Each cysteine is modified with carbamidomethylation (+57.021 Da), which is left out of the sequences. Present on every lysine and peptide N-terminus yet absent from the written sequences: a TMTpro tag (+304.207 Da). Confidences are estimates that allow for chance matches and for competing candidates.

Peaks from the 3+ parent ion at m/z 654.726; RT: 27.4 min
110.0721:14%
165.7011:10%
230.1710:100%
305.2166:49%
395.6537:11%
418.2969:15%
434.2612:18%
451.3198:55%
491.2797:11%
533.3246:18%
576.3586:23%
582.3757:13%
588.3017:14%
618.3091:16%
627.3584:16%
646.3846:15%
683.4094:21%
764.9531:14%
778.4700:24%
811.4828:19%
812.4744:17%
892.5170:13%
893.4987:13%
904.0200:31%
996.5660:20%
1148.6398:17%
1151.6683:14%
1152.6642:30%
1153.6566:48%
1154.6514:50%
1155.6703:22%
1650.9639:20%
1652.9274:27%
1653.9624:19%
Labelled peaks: 451.3198 is y1, 683.4094 is y3, 811.4828 is y5, 764.9531 is y9^2+, 434.2612 is b1, 491.2797 is b2, 576.3586 is b5^2+, 305.2166 is cleaved tag
What it could be:
* EGIKDGATMK, 0.99
Modifications: only the fixed ones; Molecular formula: C67[13C]21H151N15[15N]6O25S; Cleavages seen: 5 of 9; Source protein: RAC-alpha serine/threonine-protein kinase (Akt1, P31750); Protein positions: 298-307; Protein's organism: Mus musculus; Residues the ladder does not order: I3-D5, G6-A7, T8-M9

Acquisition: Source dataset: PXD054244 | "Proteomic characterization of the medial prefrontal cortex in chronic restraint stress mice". Sampled organism(s): Mus musculus. Recorded for this sample: material: medial prefrontal cortex. Proteolytic enzyme: trypsin. What were the spectra measured on? Orbitrap Fusion Lumos.